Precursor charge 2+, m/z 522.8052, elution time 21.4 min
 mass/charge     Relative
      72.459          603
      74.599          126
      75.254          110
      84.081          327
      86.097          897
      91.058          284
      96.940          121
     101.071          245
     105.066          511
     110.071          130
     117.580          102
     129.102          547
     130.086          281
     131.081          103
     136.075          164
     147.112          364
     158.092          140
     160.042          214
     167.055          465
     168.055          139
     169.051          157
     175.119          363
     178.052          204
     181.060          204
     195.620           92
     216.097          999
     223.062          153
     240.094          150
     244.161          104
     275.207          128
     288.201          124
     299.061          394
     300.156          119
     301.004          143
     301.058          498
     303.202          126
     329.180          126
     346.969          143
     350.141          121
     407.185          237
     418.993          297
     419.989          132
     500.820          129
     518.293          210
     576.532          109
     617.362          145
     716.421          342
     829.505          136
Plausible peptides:
#1 SQIVVSQGVK, probability 0.99
Modified residues: none; Molecular formula: C45H81N13O15; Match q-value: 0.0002; Organism: Nitrospira moscoviensis; Observed mass: 1043.596 Da; Residues the ladder does not order: S1-Q2, S6-Q7, G8-V9
Ion assignments:
- y1, 147.112
- y3, 303.202
- y5, 518.293
- y6, 617.362
- y7, 716.421
- y8, 829.505
- b2, 216.097
- b3, 329.180
- y1-H2O, 129.102
- y1-NH3, 130.086
- imm K-NH3, 84.081
- imm L/I, 86.097
- imm Q, 101.071

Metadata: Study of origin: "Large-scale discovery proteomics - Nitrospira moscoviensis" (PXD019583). In terms of species, the sample is from Nitrospira moscoviensis. The sample: run type: fraction series; strain: M-1; genome: NZ_CP011801.1; material: cells; medium: NOB mineral salts medium with nitrite; setting: membrane bioreactor, steady state; extract: soluble protein fraction, high pH reversed-phase fractionated; fraction: high pH fraction 2. Protease: trypsin. Tandem mass spectra were obtained on Q Exactive.